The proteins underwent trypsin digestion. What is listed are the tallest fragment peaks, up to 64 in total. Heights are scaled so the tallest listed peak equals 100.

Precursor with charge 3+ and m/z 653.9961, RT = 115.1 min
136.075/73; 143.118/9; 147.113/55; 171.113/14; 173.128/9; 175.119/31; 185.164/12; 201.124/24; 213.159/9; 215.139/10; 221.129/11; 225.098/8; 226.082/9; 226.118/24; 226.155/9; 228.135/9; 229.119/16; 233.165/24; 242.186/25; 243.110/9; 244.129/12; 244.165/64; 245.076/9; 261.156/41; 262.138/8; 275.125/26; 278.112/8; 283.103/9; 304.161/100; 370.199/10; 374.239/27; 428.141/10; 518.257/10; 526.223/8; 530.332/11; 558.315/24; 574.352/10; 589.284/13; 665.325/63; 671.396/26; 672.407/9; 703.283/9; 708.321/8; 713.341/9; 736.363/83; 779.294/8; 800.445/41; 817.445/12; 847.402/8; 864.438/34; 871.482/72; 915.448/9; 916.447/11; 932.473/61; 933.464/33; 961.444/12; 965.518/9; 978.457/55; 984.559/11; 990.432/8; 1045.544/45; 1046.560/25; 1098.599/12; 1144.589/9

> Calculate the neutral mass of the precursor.
The calculation (m/z − 1.00728) × 3 returns 1958.966 Da.

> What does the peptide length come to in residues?
Residue count: 18.

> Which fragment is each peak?
147.113 y1 | 261.156 y2 | 374.239 y3 | 244.165 y4++ | 574.352 y5 | 817.445 y7 | 932.473 y8 | 1045.544 y9 | 703.283 b7 | 915.448 b9 | 244.129 y2-NH3 | 526.223 b6-NH3 | 916.447 b9 isotope

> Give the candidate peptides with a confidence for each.
GGSLNNC[+57.0215]IVLDENSILNK
Match probability: 99%
Other possibilities: none close
Probably mixed in: HHLIGLEAINQAFVDER (3+, m/z 654.68): 175.119 y1 | 275.125 b2 | 304.161 y2 | 518.257 y4 | 558.315 b5 | 665.325 y5 | 671.396 b6 | 736.363 y6 | 800.445 b7 | 871.482 b8 | 984.559 b9 | 1098.599 b10